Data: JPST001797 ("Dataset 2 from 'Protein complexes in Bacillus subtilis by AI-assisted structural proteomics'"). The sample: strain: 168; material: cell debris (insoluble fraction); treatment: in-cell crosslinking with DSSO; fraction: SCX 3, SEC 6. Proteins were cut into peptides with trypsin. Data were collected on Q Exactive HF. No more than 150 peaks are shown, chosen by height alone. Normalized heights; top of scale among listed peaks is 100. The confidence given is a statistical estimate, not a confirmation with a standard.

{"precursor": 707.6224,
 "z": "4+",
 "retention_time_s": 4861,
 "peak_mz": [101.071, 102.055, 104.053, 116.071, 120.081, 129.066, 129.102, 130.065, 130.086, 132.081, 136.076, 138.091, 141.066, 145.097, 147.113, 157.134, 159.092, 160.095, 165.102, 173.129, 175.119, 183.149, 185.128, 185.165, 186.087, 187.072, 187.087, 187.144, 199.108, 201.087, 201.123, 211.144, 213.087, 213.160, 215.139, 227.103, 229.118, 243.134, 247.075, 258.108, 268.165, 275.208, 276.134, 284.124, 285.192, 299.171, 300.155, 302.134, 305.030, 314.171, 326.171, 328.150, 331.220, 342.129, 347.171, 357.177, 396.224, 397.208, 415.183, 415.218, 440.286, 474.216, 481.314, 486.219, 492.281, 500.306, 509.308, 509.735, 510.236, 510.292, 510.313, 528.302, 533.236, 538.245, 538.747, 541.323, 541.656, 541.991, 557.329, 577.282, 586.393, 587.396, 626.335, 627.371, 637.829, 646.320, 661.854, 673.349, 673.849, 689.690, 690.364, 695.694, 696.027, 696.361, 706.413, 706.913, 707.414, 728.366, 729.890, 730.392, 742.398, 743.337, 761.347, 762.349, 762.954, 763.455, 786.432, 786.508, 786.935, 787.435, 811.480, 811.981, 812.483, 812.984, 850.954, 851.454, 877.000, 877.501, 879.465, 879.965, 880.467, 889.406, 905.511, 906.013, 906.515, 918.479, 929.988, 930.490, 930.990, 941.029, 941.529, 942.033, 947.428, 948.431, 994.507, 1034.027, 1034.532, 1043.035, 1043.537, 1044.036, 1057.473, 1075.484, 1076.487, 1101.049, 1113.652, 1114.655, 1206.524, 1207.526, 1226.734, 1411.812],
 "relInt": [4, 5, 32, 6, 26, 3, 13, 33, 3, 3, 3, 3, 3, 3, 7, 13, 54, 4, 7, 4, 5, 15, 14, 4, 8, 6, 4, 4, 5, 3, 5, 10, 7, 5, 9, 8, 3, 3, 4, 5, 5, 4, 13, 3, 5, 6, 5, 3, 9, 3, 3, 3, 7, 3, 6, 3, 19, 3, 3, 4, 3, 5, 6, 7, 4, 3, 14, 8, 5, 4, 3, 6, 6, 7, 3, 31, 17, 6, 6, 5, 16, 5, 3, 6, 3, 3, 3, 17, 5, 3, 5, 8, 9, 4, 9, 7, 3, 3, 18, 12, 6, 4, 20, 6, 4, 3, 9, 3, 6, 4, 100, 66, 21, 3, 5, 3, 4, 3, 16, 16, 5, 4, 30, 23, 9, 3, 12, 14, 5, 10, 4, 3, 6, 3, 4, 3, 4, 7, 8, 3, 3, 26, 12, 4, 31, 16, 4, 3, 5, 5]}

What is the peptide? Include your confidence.
1) FQAGELDWAGMPLGQLPTESLPTLKK, probability 0.99

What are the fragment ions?
101.071 (imm. Q) | 102.055 (imm. E) | 104.053 (imm. M) | 120.081 (imm. F) | 129.066 (AG internal) | 129.102 (y1-H2O+) | 130.086 (y1-NH3+) | 147.113 (y1+) | 159.092 (imm. W) | 160.095 (imm. W isotope) | 173.129 (SL-CO internal) | 183.149 (PL-CO internal) | 186.087 (GQ internal) | 187.072 (GE internal) | 187.144 (TL-CO internal) | 199.108 (PT internal) | 201.123 (SL internal) | 211.144 (PL internal) | 215.139 (TL internal) | 229.118 (LD internal) | 243.134 (EL internal) | 258.108 (AGE internal) | 268.165 (PLG internal) | 275.208 (y2+) | 276.134 (b2+) | 299.171 (LGQ internal) | 300.155 (GEL internal) | 328.150 (PTE internal) | 347.171 (b3+) | 396.224 (PLGQ internal) | 415.183 (GELD internal) | 440.286 (PTLK internal) | 509.308 (PLGQL internal) | 533.236 (b5+) | 541.323 (y15+++) | 541.656 (y15+++ isotope) | 541.991 (y15+++ 2nd isotope) | 557.329 (y10++) | 586.393 (y5+) | 587.396 (y5+ isotope) | 646.320 (b6+) | 743.337 (b7-H2O+) | 761.347 (b7+) | 762.349 (b7+ isotope) | 762.954 (y14++) | 763.455 (y14++ isotope) | 786.508 (y7+) | 811.480 (y15++) | 811.981 (y15++ isotope) | 812.483 (y15++ 2nd isotope) | 812.984 (y15++ 3rd isotope) | 877.000 (y16++) | 877.501 (y16++ isotope) | 905.511 (y17++) | 906.013 (y17++ isotope) | 906.515 (y17++ 2nd isotope) | 941.029 (y18++) | 941.529 (y18++ isotope) | 942.033 (y18++ 2nd isotope) | 947.428 (b8+) | 948.431 (b8+ isotope) | 1057.473 (b10-H2O+) | 1075.484 (b10+) | 1076.487 (b10+ isotope) | 1113.652 (y10+) | 1114.655 (y10+ isotope) | 1206.524 (b11+) | 1207.526 (b11+ isotope) | 1226.734 (y11+) | 1411.812 (y13+)

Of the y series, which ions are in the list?
y1, y2, y5, y7, y10, y11, y13, y14, y15, y16, y17 and y18.